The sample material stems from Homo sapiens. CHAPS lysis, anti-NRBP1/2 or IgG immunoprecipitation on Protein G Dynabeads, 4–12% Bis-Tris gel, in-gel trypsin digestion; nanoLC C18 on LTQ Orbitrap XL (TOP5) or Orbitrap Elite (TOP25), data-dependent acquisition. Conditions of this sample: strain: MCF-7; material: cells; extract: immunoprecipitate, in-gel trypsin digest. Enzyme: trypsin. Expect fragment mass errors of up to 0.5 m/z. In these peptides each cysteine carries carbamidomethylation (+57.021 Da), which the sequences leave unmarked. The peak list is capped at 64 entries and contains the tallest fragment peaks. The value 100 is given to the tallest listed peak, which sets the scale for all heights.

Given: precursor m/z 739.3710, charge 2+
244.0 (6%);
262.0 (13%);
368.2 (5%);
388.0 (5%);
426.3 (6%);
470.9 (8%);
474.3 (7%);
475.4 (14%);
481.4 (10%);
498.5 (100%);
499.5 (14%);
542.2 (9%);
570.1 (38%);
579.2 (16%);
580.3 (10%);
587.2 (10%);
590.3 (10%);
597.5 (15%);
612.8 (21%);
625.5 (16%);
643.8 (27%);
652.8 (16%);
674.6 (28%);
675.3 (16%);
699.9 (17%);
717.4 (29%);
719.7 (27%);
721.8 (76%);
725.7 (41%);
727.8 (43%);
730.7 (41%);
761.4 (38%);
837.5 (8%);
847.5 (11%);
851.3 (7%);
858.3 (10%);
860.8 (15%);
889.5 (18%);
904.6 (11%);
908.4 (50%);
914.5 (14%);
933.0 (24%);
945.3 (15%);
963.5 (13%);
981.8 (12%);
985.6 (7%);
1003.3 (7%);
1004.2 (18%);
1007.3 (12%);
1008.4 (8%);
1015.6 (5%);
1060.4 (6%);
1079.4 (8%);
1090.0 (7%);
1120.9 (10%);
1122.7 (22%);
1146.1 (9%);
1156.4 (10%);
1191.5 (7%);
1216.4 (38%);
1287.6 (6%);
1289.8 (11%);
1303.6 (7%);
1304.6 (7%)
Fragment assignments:
m/z 262.0: y2 +SR
m/z 475.4: y4 +NV
m/z 761.4: y7 +SQA
m/z 908.4: y8 +M[Oxidation]
m/z 1007.3: y9 +V
m/z 625.5: y11++ +EL
m/z 570.1: b5
m/z 717.4: b6 +M[Oxidation]
m/z 1003.3: b9 +SQA
m/z 1216.4: b11 +NV
m/z 1303.6: b12 +S
m/z 244.0: y2-H2O
m/z 914.5: b8-H2O
m/z 985.6: b9-H2O
m/z 542.2: a5
m/z 730.7: p-H2O++
m/z 1008.4: y9 isotope
m/z 1304.6: b12 isotope
Rank 1: DIELVM[Oxidation]SQANVSR - 0.90
Modified residues: oxidation on M6 | Calculated mass: 1476.7242 Da | Precursor error: +2.2 ppm | Explained intensity: 31% | Cleavages seen: 7 of 12 | Measured neutral mass: 1476.727 Da | Order not fixed by the main ion series: D1-I2, E3-L4, S7-A9, N10-V11